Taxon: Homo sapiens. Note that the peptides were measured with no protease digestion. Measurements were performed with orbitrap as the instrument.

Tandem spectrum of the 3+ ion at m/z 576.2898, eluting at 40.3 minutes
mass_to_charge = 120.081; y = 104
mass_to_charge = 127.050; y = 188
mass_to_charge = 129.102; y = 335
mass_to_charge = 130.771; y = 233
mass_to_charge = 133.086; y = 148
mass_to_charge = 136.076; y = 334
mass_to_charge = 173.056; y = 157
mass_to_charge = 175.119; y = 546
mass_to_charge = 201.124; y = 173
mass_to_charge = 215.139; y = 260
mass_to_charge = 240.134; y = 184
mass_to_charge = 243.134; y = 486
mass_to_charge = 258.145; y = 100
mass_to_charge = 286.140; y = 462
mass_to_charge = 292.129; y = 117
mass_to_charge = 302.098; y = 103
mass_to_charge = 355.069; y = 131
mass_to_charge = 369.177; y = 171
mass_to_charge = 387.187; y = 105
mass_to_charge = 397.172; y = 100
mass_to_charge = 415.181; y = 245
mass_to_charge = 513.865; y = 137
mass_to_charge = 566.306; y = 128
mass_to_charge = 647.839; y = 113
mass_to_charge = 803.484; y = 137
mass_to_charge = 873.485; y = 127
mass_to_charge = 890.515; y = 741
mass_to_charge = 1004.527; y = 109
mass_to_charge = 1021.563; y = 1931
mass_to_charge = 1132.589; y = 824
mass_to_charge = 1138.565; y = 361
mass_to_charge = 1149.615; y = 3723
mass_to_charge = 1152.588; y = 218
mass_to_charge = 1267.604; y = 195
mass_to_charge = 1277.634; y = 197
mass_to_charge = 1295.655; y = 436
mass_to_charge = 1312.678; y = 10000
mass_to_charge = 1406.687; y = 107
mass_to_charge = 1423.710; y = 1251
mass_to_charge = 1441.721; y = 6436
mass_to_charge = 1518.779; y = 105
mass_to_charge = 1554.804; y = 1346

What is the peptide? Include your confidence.
1. GDLEYQMSTTARAKR (99%)

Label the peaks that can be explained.
136.076 imm Y | 173.056 b2 | 175.119 y1 | 215.139 int(LE-28) | 243.134 int(LE) | 258.145 a3 | 286.140 b3 | 292.129 int(YQ) | 387.187 a4 | 397.172 b4-18 | 415.181 b4 | 566.306 y10-18^2+ | 647.839 y11-18^2+ | 803.484 y7 | 873.485 y8-17 | 890.515 y8 | 1004.527 y9-17 | 1021.563 y9 | 1132.589 y10-17 | 1149.615 y10 | 1295.655 y11-17 | 1312.678 y11 | 1423.710 y12-18 | 1441.721 y12 | 1554.804 y13

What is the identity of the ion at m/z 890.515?
The signal at m/z 890.515 is annotated y8: the last 8 residues (STTARAKR), charge 1+.

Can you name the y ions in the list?
y1, y7, y8, y9, y10, y11, y12 and y13.